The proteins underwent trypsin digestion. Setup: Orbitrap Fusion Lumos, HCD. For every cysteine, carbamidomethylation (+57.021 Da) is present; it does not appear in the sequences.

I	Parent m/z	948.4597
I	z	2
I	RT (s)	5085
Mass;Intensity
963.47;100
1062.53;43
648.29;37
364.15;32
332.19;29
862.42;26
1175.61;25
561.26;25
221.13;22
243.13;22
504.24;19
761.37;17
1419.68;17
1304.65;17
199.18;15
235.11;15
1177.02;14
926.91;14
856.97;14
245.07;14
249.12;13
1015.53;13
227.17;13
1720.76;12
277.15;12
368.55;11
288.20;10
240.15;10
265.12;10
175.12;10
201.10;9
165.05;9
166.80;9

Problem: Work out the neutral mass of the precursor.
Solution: Subtract 1.00728 from the m/z and multiply the result by 2: 1894.905 Da.

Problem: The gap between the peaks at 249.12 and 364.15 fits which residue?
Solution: With a residue mass of 115.03, aspartate (D) matches the gap of 115.03.

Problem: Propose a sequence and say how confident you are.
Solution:
- TFDLDELVTTLSGGN(+0.98)GAGK (confidence 0.98)

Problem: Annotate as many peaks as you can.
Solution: 221.13 -> a2; 243.13 -> int. EL; 245.07 -> int. DE; 249.12 -> b2; 332.19 -> y4; 364.15 -> b3; 504.24 -> y6; 561.26 -> y7; 648.29 -> y8; 761.37 -> y9; 862.42 -> y10; 963.47 -> y11; 1062.53 -> y12; 1175.61 -> y13; 1304.65 -> y14; 1419.68 -> y15

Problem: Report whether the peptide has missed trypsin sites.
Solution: Zero.

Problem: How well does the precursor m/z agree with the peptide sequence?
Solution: The calculated m/z equals 948.4653; accordingly, the error equals -5.9 ppm.

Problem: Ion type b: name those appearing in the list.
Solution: b2 and b3.